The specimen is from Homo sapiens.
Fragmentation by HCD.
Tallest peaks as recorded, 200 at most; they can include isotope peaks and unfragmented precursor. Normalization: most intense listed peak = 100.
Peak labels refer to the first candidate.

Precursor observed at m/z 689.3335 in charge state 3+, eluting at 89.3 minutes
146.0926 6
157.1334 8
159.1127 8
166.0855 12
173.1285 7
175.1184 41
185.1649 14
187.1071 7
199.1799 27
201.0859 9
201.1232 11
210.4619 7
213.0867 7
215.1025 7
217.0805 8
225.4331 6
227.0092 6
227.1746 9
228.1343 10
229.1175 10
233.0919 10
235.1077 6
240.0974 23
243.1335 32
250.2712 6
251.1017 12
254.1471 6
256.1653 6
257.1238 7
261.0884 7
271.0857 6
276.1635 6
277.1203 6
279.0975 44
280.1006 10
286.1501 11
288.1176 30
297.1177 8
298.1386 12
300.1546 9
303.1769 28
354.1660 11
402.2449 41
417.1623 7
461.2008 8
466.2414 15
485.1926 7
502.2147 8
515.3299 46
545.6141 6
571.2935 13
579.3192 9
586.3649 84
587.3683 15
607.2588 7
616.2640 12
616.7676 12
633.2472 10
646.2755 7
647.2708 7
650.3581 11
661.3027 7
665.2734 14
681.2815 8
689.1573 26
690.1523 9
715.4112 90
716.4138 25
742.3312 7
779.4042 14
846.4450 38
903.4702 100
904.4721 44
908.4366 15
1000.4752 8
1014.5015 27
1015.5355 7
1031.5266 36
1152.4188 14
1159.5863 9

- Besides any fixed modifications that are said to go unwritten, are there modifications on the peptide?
  No, none to report.

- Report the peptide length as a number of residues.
  The peptide has 18 residues.

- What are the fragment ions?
  175.1184 -> y1; 303.1769 -> y2; 402.2449 -> y3; 515.3299 -> y4; 586.3649 -> y5; 715.4112 -> y6; 846.4450 -> y7; 903.4702 -> y8; 1031.5266 -> y9; 1159.5863 -> y10; 279.0975 -> b2; 665.2734 -> b6; 286.1501 -> y2-NH3; 1014.5015 -> y9-NH3; 571.2935 -> y10-H2O++; 261.0884 -> b2-H2O; 461.2008 -> b4-H2O; 647.2708 -> b6-H2O; 251.1017 -> a2; 173.1285 -> internal VT-CO; 187.1071 -> internal DV-CO; 201.0859 -> internal EA; 201.1232 -> internal VT; 215.1025 -> internal DV; 217.0805 -> internal TD; 228.1343 -> internal VQ; 243.1335 -> internal LE; 257.1238 -> internal QQ; 288.1176 -> internal TDA; 300.1546 -> internal DAL; 280.1006 -> b2 isotope; 587.3683 -> y5 isotope; 716.4138 -> y6 isotope; 904.4721 -> y8 isotope

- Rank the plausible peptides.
  1) YDVTDALEQQGMEALVQR, probability 99%

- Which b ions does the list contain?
  b2 and b6.

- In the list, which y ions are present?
  y1, y2, y3, y4, y5, y6, y7, y8, y9 and y10.

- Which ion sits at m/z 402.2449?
  m/z 402.2449 is due to y3, that is, the last 3 residues (VQR), charge 1+.

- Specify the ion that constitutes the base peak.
  m/z 903.4702 is due to y8, that is, the last 8 residues (GMEALVQR), charge 1+.